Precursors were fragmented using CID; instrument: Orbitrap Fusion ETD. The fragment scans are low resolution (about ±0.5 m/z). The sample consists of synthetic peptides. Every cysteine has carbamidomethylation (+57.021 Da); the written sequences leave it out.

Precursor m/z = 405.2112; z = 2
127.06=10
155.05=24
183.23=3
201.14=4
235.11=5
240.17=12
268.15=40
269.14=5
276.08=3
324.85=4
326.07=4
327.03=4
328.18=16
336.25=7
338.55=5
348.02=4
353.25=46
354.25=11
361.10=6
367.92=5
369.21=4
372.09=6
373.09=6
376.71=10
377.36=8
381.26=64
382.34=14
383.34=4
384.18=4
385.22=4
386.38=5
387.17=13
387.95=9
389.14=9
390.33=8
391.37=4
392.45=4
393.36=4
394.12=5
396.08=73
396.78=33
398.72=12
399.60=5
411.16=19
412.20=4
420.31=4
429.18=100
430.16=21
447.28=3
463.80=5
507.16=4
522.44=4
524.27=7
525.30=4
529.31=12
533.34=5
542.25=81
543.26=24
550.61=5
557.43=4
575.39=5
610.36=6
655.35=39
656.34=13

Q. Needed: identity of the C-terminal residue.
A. Aspartate (D).

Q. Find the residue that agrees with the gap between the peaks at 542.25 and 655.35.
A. Gap of 113.10 observed, consistent with residue mass 113.08 for leucine or isoleucine (L/I).

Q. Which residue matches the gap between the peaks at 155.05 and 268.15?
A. Delta = 113.10; match: leucine or isoleucine (L/I) (residue mass 113.08).

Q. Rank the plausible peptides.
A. GPLLGHTD, probability 0.99

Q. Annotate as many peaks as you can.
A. 127.06: a2, 155.05: b2, 235.11: y2, 240.17: a3, 268.15: b3, 328.18: y6++, 372.09: y3, 376.71: y7++, 381.26: b4, 382.34: b4 M+1, 396.08: precursor-H2O++, 411.16: y4-H2O, 412.20: y4-H2O M+1, 420.31: b5-H2O, 429.18: y4, 430.16: y4 M+1, 524.27: y5-H2O, 542.25: y5, 543.26: y5 M+1, 575.39: b6, 655.35: y6, 656.34: y6 M+1

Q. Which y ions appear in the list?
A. y2, y3, y4, y5, y6 and y7.

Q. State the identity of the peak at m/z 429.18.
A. m/z 429.18: y4, the last 4 residues (GHTD), charge 1+.